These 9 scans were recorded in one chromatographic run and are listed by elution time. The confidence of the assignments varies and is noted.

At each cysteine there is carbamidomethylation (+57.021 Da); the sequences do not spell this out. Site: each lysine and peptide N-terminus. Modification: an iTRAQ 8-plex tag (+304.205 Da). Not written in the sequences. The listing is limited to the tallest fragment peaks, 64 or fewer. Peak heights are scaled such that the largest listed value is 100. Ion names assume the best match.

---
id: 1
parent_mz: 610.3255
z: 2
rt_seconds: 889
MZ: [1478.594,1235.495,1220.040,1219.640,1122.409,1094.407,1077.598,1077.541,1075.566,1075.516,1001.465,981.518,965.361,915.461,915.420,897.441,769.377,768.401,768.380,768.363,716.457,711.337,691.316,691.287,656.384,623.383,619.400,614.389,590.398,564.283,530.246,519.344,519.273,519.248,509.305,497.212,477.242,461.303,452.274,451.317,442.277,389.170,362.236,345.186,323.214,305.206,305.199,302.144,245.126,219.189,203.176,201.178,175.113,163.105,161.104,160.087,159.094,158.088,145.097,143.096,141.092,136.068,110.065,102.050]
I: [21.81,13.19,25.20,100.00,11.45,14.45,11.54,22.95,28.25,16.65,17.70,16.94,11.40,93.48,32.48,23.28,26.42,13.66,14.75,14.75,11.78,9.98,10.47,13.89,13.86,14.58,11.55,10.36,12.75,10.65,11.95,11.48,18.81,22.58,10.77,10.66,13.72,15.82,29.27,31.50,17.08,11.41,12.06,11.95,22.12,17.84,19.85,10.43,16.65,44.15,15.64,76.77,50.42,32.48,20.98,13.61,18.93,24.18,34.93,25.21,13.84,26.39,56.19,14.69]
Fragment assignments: y5 at 477.242, y6 at 564.283, y7 at 711.337, y8 at 768.363, b1 at 452.274, b2 at 509.305, b3 at 656.384, y2-NH3 at 245.126, y3-NH3 at 302.144, y4-NH3 at 389.170, precursor at 1219.640
Leading candidate: FGFSASGSR
Estimated confidence: 65%
Not ruled out: something unlisted (prob. 35%)

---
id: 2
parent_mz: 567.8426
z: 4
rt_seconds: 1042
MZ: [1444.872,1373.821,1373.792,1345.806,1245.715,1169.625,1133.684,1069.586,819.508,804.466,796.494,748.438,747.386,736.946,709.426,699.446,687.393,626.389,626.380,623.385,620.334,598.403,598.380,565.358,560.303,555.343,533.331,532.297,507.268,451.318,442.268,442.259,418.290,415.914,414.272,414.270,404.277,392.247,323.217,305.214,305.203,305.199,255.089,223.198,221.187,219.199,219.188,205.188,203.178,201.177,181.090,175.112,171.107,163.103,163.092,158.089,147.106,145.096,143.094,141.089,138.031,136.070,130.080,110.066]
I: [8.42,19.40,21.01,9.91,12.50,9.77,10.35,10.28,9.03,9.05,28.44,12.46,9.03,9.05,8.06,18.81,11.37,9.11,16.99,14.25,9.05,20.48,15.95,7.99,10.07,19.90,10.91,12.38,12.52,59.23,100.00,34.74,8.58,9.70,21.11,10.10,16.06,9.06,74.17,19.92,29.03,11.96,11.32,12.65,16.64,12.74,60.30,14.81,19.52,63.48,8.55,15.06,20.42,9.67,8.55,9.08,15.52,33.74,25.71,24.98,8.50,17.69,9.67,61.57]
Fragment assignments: y1 at 451.318, y2 at 565.358, b1 at 404.277, b10 at 1373.792, a10 at 1345.806, whole tag at 305.214
Leading candidate: VVQESVQVSIVGSSNK
Estimated confidence: 35%
Not ruled out: something unlisted (prob. 65%)

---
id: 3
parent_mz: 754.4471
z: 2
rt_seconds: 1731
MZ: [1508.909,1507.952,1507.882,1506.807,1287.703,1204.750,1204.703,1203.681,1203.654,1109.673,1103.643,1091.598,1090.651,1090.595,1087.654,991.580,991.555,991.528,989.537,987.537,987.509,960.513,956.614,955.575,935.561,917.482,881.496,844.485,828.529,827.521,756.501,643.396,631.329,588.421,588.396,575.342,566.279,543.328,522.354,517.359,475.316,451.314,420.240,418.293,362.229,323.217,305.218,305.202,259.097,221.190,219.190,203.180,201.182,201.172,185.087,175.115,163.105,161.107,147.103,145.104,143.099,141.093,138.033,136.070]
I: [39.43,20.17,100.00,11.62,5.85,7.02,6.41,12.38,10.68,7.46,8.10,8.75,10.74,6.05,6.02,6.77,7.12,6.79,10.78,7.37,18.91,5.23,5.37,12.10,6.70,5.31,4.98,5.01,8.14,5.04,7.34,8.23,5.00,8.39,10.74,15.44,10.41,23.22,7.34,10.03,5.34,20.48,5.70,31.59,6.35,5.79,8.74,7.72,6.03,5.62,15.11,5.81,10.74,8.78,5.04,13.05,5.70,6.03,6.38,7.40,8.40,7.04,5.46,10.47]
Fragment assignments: y5 at 543.328, y9 at 991.528, y10 at 1090.595, b1 at 418.293, b2 at 517.359, precursor at 1507.882
Leading candidate: IVFSVDGTPIR
Estimated confidence: 55%
Not ruled out: something unlisted (prob. 45%)

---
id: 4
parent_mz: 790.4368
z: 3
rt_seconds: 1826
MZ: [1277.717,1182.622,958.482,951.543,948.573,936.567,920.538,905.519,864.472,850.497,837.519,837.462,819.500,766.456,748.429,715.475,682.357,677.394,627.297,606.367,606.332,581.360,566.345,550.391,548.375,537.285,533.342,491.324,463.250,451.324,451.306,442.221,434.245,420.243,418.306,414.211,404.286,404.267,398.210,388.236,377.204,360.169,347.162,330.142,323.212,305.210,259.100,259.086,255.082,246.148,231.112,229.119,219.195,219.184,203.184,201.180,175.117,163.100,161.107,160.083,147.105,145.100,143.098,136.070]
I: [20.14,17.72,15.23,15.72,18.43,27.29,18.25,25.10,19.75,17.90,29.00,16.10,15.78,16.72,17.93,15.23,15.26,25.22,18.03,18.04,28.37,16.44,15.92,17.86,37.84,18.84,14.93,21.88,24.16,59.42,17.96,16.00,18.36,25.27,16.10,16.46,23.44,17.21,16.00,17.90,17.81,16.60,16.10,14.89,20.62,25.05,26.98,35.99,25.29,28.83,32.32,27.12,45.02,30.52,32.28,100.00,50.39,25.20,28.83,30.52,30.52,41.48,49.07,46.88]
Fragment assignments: none
Leading candidate: no confident match

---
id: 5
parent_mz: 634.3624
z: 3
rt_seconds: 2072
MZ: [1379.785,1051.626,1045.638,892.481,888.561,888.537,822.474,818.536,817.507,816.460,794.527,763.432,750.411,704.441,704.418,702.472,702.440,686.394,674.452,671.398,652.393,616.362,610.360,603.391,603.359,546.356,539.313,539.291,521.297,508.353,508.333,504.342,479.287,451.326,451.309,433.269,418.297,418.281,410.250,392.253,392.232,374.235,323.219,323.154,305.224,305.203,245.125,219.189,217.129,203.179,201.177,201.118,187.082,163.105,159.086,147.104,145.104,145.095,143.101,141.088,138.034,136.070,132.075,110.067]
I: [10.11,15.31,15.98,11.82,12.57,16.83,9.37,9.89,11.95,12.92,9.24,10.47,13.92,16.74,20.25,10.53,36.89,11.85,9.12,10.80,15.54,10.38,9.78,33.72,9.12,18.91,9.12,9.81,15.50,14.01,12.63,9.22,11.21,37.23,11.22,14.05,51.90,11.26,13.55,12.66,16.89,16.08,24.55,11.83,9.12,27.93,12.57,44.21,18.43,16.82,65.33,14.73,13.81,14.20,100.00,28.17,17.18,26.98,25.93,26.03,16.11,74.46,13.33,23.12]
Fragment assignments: none
Leading candidate: no peptide assigned

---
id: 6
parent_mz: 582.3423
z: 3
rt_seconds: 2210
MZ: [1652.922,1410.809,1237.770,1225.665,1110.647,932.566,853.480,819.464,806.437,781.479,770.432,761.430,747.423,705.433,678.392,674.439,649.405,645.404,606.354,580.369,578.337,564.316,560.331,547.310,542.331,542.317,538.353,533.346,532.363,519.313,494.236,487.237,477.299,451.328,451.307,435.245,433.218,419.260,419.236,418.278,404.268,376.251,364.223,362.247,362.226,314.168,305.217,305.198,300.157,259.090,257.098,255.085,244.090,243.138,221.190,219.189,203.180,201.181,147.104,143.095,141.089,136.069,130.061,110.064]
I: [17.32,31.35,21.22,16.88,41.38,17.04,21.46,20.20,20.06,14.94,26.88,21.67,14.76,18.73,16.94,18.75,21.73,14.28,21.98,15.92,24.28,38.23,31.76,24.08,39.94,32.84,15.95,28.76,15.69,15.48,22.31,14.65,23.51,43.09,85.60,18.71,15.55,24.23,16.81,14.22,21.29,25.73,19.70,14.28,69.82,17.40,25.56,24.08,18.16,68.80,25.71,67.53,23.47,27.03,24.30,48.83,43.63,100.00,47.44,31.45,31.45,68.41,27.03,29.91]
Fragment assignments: none
Leading candidate: unidentified

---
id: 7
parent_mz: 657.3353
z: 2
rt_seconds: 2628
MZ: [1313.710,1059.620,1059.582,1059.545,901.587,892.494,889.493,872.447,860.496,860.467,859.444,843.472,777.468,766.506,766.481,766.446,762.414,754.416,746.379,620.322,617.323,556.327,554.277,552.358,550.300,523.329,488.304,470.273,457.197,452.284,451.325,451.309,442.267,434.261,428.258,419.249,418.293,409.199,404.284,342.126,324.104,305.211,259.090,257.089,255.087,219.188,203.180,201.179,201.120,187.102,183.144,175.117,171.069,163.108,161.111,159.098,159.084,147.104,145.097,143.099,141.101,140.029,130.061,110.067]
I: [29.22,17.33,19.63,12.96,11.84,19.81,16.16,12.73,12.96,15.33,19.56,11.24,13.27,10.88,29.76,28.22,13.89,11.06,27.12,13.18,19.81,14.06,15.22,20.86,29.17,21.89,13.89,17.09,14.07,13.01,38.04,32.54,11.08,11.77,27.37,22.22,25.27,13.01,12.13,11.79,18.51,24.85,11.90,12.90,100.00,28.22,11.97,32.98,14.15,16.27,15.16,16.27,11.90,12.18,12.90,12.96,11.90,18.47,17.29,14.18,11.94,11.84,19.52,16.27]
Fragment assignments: none
Leading candidate: no peptide assigned

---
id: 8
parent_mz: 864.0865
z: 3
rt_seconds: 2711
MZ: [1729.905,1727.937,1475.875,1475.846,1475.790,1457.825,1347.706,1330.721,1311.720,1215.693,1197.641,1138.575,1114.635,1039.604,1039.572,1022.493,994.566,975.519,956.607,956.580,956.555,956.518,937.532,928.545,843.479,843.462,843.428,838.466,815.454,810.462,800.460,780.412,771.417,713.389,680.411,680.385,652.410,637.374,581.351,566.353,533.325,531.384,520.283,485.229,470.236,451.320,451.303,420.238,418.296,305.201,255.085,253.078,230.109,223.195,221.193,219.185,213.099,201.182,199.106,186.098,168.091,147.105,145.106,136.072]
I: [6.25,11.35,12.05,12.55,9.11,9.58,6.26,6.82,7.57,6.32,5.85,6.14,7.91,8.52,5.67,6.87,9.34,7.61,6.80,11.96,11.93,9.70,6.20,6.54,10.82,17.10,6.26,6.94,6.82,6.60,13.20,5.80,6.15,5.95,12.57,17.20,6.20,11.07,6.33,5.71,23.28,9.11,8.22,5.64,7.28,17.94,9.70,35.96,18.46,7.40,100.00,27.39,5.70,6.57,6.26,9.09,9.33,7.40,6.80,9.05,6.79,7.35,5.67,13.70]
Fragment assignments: none
Leading candidate: no confident match

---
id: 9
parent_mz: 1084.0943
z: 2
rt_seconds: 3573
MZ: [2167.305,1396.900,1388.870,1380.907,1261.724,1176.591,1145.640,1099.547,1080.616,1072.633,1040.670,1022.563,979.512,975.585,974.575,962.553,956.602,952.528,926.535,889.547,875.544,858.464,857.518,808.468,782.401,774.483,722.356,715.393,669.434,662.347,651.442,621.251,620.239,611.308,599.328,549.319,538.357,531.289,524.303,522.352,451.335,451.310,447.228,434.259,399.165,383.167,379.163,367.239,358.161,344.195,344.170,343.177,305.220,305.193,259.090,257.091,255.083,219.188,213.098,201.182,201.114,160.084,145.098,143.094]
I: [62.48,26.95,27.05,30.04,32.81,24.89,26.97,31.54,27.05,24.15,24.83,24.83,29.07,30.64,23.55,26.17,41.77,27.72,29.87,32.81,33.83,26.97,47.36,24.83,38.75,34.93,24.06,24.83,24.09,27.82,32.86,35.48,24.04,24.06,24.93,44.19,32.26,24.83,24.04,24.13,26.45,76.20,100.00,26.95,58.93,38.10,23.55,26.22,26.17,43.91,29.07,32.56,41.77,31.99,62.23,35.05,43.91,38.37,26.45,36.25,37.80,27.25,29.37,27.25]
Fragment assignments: none
Leading candidate: no confident match

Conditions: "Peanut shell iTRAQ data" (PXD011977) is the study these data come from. The sample was obtained from Arachis hypogaea. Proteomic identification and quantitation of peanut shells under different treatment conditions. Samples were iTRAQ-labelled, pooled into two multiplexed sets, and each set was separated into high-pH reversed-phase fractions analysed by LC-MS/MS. The sample was digested using trypsin. Instrument of acquisition: TripleTOF 5600.